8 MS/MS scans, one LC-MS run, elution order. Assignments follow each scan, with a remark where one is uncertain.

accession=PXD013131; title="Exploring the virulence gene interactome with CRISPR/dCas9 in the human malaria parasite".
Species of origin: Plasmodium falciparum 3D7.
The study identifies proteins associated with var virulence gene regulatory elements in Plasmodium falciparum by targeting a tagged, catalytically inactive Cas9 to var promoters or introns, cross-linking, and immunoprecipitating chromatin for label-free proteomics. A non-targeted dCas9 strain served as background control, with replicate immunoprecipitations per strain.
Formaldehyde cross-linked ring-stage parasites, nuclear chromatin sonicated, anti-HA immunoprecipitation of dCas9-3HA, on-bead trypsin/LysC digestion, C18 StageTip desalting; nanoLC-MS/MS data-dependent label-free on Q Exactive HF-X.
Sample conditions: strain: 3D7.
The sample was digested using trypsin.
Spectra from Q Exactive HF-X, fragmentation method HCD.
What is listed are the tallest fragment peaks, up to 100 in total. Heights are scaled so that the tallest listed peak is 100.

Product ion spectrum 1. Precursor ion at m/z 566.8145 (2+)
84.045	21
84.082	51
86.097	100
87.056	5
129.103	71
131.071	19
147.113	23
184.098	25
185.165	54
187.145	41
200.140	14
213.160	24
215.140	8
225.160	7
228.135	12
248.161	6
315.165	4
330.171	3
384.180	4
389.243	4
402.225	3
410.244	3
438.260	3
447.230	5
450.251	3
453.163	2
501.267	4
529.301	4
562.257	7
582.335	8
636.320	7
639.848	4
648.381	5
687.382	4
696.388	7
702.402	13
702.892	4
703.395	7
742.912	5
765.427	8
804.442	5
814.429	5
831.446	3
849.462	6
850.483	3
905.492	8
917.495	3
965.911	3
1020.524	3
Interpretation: INTTNSIIEK, more likely than not
Peak assignments: immonium E-H2O at 84.045, immonium K-NH3 at 84.082, immonium L/I at 86.097, immonium N at 87.056, y(1)-H2O at 129.103, y(1) at 147.113, a(2) at 200.140, b(2) at 228.135, internal NSI at 315.165, y(3) at 389.243, y(9)-H2O²⁺ at 501.267, y(6) at 703.395, y(7) at 804.442, y(8) at 905.492

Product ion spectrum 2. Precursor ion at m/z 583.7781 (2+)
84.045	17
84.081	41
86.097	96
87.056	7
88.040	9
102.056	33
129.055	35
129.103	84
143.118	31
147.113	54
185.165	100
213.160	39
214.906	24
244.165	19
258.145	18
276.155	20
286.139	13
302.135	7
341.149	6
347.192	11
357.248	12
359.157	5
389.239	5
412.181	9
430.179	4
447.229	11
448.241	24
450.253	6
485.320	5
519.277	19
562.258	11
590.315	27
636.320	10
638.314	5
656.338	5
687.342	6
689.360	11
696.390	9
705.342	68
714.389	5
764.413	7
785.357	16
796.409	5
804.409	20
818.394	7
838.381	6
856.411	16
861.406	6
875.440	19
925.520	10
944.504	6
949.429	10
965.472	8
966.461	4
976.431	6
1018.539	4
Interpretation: NSFEHYIEK, highly likely
Modifications: none | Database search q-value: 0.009
Peak assignments: immonium E-H2O at 84.045, immonium K-NH3 at 84.081, immonium L/I at 86.097, a(1) at 87.056, immonium E at 102.056, y(1)-H2O at 129.103, y(1) at 147.113, y(2)-H2O at 258.145, y(2) at 276.155, y(3) at 389.239, y(5) at 689.360, y(7) at 965.472

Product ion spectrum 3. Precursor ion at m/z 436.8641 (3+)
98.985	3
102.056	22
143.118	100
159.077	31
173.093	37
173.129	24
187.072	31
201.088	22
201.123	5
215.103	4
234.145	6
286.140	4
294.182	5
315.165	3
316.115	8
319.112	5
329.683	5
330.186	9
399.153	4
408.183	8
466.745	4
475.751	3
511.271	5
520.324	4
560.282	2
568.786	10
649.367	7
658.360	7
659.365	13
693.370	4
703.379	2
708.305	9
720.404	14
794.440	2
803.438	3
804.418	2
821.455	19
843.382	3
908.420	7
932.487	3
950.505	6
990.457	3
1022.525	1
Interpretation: no peptide assigned

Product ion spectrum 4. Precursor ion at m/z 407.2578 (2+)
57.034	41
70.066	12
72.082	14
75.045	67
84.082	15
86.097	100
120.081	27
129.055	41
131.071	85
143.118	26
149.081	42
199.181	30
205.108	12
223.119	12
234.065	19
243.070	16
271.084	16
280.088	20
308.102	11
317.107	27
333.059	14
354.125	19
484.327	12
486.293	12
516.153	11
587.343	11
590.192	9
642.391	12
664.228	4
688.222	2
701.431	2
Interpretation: IITPLEK, about even
Peak assignments: immonium P at 70.066, immonium K-NH3 at 84.082, immonium L/I at 86.097, a(2) at 199.181, y(4) at 486.293, y(5) at 587.343

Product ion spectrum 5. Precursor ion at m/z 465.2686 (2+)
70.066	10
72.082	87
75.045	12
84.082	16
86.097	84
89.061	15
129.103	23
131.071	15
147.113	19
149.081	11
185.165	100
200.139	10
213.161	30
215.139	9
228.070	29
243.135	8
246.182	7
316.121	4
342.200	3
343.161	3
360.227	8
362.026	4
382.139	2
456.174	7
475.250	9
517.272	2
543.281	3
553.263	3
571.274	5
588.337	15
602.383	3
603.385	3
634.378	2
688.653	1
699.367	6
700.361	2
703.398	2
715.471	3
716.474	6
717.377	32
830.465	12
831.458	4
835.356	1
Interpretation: VLEQLAEK, about even
Peak assignments: immonium V at 72.082, immonium K-NH3 at 84.082, immonium L/I at 86.097, y(1)-H2O at 129.103, y(1) at 147.113, a(2) at 185.165, b(2) at 213.161, internal LE-CO at 215.139, internal LE at 243.135, b(3) at 342.200, y(5) at 588.337, y(6)-H2O at 699.367, y(6) at 717.377, y(7) at 830.465

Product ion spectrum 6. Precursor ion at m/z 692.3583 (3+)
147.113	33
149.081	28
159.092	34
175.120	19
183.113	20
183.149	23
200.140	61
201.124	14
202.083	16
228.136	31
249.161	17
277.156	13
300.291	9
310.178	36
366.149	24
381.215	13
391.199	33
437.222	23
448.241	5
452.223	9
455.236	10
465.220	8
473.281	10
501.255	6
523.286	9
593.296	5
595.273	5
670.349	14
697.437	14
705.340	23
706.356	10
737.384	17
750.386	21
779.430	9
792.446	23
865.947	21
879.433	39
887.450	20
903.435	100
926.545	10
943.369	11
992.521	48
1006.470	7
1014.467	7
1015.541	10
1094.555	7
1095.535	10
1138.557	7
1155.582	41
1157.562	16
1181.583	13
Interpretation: none found

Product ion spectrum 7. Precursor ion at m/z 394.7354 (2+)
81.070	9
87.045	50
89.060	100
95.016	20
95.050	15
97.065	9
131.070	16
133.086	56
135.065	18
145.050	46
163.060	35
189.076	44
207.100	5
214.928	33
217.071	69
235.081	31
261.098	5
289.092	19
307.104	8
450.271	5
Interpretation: no reliable match

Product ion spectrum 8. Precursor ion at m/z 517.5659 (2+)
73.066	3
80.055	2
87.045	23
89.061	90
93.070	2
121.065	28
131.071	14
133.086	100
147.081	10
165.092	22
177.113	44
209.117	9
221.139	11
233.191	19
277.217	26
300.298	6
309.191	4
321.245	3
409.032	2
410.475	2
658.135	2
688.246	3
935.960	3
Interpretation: not identified